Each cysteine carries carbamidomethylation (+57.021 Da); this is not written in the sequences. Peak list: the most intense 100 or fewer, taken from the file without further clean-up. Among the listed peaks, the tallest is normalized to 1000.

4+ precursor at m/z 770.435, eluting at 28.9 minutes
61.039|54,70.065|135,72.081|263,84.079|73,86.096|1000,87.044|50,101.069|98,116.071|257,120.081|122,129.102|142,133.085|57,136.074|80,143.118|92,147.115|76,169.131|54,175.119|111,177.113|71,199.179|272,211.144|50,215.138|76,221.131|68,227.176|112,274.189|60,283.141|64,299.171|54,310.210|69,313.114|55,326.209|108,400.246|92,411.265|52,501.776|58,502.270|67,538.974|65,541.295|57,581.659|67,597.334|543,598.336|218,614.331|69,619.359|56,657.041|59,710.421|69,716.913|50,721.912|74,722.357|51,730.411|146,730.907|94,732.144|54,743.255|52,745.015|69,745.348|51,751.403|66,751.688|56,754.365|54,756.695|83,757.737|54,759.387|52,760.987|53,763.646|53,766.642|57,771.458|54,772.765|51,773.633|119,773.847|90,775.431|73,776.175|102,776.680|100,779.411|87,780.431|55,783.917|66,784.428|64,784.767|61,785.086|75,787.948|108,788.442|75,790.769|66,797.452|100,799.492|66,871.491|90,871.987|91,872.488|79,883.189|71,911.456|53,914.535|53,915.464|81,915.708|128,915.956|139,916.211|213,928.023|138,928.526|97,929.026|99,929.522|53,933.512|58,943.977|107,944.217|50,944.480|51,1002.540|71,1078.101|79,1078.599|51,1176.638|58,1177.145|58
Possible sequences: {"IAWKDPKTVQGYLIQILADQSLPPEVR": "90%"}
Calculated monoisotopic mass: 3077.6914 Da; Matched intensity: 37%; Cleavages seen: 8 of 26; Stretches of unproven order: I1-D5, P6-Q15, L17-Q20, P23-E25
Labelled peaks: imm(P) (70.065) | imm(V) (72.081) | imm(L/I) (86.096) | imm(Q) (101.069) | imm(Y) (136.074) | y1+ (175.119) | y2+ (274.189) | y5++ (299.171) | y5+ (597.334) | y5+ M+1 (598.336) | b5+ (614.331) | y6+ (710.421) | y7-NH3+ (780.431) | y7+ (797.452) | b15++ (871.491) | b15++ M+1 (871.987) | b15++ M+2 (872.488) | b16++ (928.023) | b16++ M+1 (928.526) | b16++ M+2 (929.026) | b16++ M+3 (929.522) | b21-NH3++ (1176.638) | b21-NH3++ M+1 (1177.145)

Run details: Proteolysis was carried out with trypsin. Precursor fragmentation: CID.